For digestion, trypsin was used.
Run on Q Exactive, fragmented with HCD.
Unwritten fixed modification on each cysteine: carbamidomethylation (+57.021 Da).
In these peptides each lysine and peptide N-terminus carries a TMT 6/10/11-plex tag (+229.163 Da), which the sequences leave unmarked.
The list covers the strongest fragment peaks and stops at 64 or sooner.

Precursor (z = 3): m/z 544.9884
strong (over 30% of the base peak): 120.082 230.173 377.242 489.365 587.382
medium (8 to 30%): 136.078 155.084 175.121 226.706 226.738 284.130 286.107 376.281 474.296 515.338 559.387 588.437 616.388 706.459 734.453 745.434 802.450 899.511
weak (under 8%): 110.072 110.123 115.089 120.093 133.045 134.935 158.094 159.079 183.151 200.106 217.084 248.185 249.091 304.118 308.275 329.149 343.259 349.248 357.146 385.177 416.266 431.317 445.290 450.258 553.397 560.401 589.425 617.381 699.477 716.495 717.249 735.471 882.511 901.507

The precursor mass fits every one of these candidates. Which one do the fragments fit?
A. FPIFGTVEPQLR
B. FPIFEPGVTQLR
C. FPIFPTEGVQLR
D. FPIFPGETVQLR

Choose D, FPIFPGETVQLR. For the b and y ions, the match counts are 8 for A, 9 for B, 10 for C and 12 for D.

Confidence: 0.99
Ion assignments:
- imm. F, 120.082
- PG internal, 155.084
- y1-NH3, 158.094
- y1, 175.121
- whole tag, 230.173
- PGE internal, 284.130
- a1, 349.248
- b1, 377.242
- PGET internal, 385.177
- y3, 416.266
- y8(2+), 450.258
- b2, 474.296
- y4, 515.338
- a3, 559.387
- b3, 587.382
- y5, 616.388
- y5+i, 617.381
- a4, 706.459
- b4, 734.453
- y6, 745.434
- y7, 802.450
- y8, 899.511